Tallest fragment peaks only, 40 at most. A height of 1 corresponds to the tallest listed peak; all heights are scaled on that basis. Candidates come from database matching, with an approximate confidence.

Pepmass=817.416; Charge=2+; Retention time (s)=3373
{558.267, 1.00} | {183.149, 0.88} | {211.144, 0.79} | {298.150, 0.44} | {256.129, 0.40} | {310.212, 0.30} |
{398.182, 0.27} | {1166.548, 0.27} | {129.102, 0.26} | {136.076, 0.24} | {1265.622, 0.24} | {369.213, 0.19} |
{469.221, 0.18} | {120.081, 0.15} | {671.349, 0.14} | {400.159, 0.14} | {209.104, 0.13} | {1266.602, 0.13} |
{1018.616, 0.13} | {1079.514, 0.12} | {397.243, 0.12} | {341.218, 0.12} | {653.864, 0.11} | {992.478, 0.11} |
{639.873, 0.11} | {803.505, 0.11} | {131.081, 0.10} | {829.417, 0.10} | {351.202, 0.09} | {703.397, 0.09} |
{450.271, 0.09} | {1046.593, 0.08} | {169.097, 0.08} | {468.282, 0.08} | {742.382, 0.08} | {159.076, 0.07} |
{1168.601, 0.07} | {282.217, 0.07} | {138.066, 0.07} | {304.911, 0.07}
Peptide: SAPIVSSYSALPYHAA
Reliability: 0.99
Modified residues: none
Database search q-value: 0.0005
Protein match: Uncharacterized protein (HERILL_LOCUS4050, A0A7R8UHV2)
Protein positions: 46-61
Protein's organism: Hermetia illucens
Stretches of unproven order: S1-A2, P12-Y13, H14-A16
Annotation: 298.15 = y3 +HAA, 558.27 = y5 +PY, 671.35 = y6 +L, 742.38 = y7 +A, 829.42 = y8 +S, 992.48 = y9 +Y, 1079.51 = y10 +S, 1166.55 = y11 +S, 1265.62 = y12 +V, 159.08 = b2 +SA, 256.13 = b3 +P, 369.21 = b4 +I, 468.28 = b5 +V, 351.20 = b4-H2O, 450.27 = b5-H2O, 131.08 = a2, 341.22 = a4, 169.10 = int. AP, 183.15 = int. PI-CO, 209.10 = int. HA, 211.14 = int. PI, 310.21 = int. PIV, 397.24 = int. PIVS, 398.18 = int. PYH, 469.22 = int. PYHA, 136.08 = Y immonium

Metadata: Sample from Hermetia illucens. The peptides under study were measured in the absence of a protease digestion step. The instrument in this experiment was Q Exactive HF-X; ions were fragmented by HCD.